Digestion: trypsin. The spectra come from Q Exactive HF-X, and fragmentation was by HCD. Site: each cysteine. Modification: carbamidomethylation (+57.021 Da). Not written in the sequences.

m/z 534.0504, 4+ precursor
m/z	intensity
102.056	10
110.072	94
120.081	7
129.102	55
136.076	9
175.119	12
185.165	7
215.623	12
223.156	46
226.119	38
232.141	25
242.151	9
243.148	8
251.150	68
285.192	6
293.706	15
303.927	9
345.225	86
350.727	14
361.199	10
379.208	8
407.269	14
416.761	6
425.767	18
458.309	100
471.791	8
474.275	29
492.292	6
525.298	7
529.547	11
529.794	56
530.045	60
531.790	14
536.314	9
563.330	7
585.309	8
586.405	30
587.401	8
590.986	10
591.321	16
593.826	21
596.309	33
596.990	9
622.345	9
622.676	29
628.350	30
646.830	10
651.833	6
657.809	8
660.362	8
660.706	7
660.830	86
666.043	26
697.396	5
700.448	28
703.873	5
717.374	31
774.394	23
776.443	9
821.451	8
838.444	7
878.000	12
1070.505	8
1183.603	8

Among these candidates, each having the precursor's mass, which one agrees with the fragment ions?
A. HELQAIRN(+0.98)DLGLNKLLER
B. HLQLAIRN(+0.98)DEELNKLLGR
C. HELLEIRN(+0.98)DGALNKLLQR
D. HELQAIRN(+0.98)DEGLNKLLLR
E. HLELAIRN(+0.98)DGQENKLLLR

B; HLQLAIRN(+0.98)DEELNKLLGR. b and y ions matched to peaks: 4 for A, 29 for B, 2 for C, 2 for D and 4 for E.

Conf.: 0.99
Annotated peaks:
* 175.119 = y1
* 232.141 = y2
* 345.225 = y3
* 458.309 = y4
* 586.405 = y5
* 293.706 = y5^2
* 700.448 = y6
* 350.727 = y6^2
* 407.269 = y7^2
* 471.791 = y8^2
* 536.314 = y9^2
* 593.826 = y10^2
* 821.451 = y14^2
* 878.000 = y15^2
* 628.350 = y16^3
* 666.043 = y17^3
* 251.150 = b2
* 379.208 = b3
* 492.292 = b4
* 563.330 = b5
* 416.761 = b7^2
* 474.275 = b8^2
* 531.790 = b9^2
* 596.309 = b10^2
* 660.830 = b11^2
* 717.374 = b12^2
* 774.394 = b13^2
* 838.444 = b14^2
* 596.990 = b15^3
* 285.192 = y5-17^2
* 585.309 = y10-17^2
* 361.199 = b3-18
* 223.156 = a2
* 529.547 = p-18^4
* 529.794 = p-17^4
* 242.151 = internal LQ
* 243.148 = internal NK
* 102.056 = immonium E
* 110.072 = immonium H
* 530.045 = p-17^4+i